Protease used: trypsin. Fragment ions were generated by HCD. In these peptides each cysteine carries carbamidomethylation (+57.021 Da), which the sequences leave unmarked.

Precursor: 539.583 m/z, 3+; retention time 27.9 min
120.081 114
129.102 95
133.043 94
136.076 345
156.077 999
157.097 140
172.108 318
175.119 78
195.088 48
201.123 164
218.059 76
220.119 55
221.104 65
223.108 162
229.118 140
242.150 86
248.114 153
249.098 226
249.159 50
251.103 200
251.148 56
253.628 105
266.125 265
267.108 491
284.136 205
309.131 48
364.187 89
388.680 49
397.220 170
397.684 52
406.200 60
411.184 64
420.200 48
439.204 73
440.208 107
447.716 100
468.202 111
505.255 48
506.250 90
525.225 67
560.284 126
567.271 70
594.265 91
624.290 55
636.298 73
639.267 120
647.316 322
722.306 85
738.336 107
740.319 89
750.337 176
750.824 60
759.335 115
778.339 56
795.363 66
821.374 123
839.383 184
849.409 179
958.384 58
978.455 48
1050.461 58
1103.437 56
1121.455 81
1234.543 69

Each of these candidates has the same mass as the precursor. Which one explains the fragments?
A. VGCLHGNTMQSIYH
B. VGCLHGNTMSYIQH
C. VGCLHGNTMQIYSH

Candidate B, VGCLHGNTMSYIQH.

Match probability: 99%
Fragment assignments: 129.102 = a2 | 133.043 = immonium C(cam) | 136.076 = immonium Y | 156.077 = y1 | 157.097 = b2 | 195.088 = int(HG) | 218.059 = int(GC) | 223.108 = int(SY-CO) | 242.150 = int(IQ) | 251.103 = int(SY) | 251.148 = int(LH) | 266.125 = y2-H2O | 267.108 = y2-NH3 | 284.136 = y2 | 309.131 = int(HGN) | 364.187 = int(SYI) | 397.220 = y3 | 411.184 = int(CLH) | 420.200 = b8 2+ | 440.208 = y7 2+ | 468.202 = int(GCLH) | 560.284 = y4 | 567.271 = b5 | 594.265 = y10 2+ | 624.290 = b6 | 647.316 = y5 | 722.306 = y12-NH3 2+ | 738.336 = b7 | 750.337 = y13-H2O 2+ | 750.824 = y13-NH3 2+ | 759.335 = y13 2+ | 821.374 = b8-H2O | 839.383 = b8 | 1050.461 = y9